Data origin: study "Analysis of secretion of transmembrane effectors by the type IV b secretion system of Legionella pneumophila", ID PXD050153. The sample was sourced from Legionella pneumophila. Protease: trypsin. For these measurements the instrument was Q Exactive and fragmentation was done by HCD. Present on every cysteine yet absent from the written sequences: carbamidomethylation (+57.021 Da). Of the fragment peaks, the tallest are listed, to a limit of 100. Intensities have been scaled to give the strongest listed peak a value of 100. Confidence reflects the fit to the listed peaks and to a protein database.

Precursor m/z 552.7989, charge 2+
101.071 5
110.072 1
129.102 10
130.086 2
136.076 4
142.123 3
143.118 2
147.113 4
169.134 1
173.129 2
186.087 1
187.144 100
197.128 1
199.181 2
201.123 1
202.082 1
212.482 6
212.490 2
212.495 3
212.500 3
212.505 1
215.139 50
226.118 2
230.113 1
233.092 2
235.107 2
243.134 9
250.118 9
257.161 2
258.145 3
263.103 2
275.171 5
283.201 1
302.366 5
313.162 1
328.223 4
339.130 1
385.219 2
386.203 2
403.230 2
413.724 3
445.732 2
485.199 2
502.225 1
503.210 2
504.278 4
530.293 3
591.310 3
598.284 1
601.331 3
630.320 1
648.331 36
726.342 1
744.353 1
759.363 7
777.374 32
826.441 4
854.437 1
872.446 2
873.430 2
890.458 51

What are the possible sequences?
* TIIEGSTQQK (confident, 99%)

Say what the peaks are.
  101.071 Imm-Q
  129.102 y1-H2O
  130.086 y1-NH3
  147.113 y1
  187.144 a2
  197.128 b2-H2O
  215.139 b2
  230.113 internal TQ
  243.134 internal IE
  257.161 y2-H2O
  258.145 y2-NH3
  275.171 y2
  328.223 b3
  385.219 y3-H2O
  386.203 y3-NH3
  403.230 y3
  445.732 y8²⁺
  504.278 y4
  591.310 y5
  630.320 y6-H2O
  648.331 y6
  759.363 y7-H2O
  777.374 y7
  872.446 y8-H2O
  873.430 y8-NH3
  890.458 y8

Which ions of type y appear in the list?
y1, y2, y3, y4, y5, y6, y7 and y8.

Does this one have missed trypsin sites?
None present.